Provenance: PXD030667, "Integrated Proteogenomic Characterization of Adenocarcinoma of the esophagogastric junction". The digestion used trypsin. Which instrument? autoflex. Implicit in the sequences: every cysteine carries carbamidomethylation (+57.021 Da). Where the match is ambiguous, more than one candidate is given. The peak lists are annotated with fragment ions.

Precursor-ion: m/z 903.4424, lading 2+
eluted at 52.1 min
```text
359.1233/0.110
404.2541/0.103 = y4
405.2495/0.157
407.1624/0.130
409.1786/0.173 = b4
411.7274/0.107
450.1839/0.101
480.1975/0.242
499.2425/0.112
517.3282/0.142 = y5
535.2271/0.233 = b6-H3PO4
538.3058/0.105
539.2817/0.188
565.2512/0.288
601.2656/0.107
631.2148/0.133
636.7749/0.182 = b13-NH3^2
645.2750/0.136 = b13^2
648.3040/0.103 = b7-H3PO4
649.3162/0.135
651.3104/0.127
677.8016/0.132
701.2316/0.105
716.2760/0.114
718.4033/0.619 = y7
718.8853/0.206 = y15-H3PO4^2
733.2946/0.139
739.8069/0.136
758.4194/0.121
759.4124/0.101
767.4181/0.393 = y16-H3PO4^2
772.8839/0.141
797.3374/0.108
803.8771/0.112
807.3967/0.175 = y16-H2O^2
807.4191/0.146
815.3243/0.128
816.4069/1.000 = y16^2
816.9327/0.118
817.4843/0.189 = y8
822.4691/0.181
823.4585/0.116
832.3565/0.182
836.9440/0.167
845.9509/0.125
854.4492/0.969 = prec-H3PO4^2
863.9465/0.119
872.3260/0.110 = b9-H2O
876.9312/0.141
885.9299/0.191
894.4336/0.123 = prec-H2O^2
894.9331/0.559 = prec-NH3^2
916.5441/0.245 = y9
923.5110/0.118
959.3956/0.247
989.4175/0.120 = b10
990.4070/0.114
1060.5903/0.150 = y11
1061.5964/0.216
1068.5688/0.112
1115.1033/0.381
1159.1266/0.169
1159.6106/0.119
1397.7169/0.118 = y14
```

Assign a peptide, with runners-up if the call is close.
* SSPHGS[Phospho]LGSVVNSLSGLK, near certain

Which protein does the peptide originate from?
DENN domain-containing protein 4C (DENND4C, Q5VZ89), residues 1332 to 1349.

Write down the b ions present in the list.
b4, b10 and b13.

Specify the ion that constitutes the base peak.
m/z 816.4069 is due to y16^2, that is, the last 16 residues (PHGSLGSVVNSLSGLK), charge 2+.

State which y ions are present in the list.
y4, y5, y7, y8, y9, y11, y14 and y16.